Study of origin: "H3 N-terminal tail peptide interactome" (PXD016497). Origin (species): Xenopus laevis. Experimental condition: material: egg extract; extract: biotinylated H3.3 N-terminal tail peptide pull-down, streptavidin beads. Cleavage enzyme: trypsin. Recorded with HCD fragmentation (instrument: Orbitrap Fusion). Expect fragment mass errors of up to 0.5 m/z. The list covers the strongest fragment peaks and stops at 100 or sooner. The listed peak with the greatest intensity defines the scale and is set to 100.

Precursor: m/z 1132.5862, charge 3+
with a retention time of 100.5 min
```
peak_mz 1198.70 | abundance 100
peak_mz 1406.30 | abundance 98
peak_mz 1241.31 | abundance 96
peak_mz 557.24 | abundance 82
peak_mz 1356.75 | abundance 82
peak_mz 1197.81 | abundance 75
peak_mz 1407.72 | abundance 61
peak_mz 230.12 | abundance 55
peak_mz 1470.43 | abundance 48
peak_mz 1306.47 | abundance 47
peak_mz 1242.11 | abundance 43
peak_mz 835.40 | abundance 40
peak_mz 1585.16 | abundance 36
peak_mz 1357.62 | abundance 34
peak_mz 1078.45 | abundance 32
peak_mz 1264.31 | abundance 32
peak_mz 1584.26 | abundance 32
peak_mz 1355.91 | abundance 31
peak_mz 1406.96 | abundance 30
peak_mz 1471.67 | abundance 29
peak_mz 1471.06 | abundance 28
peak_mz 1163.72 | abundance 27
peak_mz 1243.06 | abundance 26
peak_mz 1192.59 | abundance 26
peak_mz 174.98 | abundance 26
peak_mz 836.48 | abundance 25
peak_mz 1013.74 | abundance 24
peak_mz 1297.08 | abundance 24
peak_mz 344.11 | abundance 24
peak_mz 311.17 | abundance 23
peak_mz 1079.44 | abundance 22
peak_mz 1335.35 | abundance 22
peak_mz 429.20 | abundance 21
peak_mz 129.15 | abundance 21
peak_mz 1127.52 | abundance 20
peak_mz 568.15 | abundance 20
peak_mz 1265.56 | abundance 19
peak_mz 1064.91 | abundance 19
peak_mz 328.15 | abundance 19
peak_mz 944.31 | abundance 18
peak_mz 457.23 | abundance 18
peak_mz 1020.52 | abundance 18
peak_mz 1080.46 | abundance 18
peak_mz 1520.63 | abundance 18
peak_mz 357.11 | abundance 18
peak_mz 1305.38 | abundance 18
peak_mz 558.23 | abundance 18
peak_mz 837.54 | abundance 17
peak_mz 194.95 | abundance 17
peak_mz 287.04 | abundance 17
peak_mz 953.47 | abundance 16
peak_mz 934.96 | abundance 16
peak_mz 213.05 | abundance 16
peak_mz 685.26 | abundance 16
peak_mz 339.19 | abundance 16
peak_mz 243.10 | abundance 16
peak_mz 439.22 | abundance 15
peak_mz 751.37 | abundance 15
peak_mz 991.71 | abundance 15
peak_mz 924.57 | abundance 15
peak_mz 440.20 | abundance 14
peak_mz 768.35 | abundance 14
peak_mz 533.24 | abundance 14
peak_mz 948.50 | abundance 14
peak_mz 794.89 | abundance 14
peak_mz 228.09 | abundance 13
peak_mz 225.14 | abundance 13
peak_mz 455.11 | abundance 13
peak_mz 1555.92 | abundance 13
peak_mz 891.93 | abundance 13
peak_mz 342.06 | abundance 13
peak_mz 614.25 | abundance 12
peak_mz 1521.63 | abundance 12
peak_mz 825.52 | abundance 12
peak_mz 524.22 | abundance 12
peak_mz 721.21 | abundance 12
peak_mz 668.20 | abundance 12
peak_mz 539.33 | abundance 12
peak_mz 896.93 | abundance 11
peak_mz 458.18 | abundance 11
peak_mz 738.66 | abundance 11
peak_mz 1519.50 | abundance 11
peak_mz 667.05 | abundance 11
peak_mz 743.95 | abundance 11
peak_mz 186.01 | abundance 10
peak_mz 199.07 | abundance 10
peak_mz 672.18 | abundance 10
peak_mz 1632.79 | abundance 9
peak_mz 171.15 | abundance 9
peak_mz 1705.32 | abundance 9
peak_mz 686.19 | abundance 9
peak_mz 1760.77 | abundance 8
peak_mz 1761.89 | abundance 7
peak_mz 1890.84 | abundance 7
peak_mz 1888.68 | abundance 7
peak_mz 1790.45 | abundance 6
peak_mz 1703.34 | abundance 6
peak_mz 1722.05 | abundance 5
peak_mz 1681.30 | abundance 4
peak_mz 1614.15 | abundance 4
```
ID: TQGGIEVTESPGLTHQQLLSQIQDYDGLIVR
Posterior probability: 99%
Elemental formula: C147H239N41O51 | Error: -0.0 ppm | Bonds covered: 17 of 30 | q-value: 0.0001 | Observed mass: 3394.737 Da | Stretches of unproven order: T1-Q2, E6-V7, T8-E9, P11-T14, L19-I22, Q23-D24, G27-V30
What each peak is:
m/z 174.98: y1+
m/z 213.05: b2-NH3+
m/z 230.12: b2+
m/z 287.04: b3+
m/z 344.11: b4+
m/z 429.20: a5+
m/z 439.22: b5-H2O+
m/z 457.23: b5+
m/z 557.24: y5+
m/z 558.23: y5+ iso1
m/z 568.15: b6-H2O+
m/z 668.20: b7-NH3+
m/z 672.18: y6+
m/z 685.26: b7+
m/z 686.19: b7+ iso1
m/z 768.35: b8-H2O+
m/z 835.40: y7+
m/z 836.48: y7+ iso1
m/z 1013.74: y17++
m/z 1078.45: y9+
m/z 1079.44: y9+ iso1
m/z 1197.81: y21++
m/z 1241.31: y22++
m/z 1355.91: y24++
m/z 1470.43: y26++
m/z 1519.50: y13+
m/z 1584.26: y29++
m/z 1632.79: y14+
m/z 1760.77: y15+
m/z 1761.89: y15+ iso1
m/z 1888.68: y16+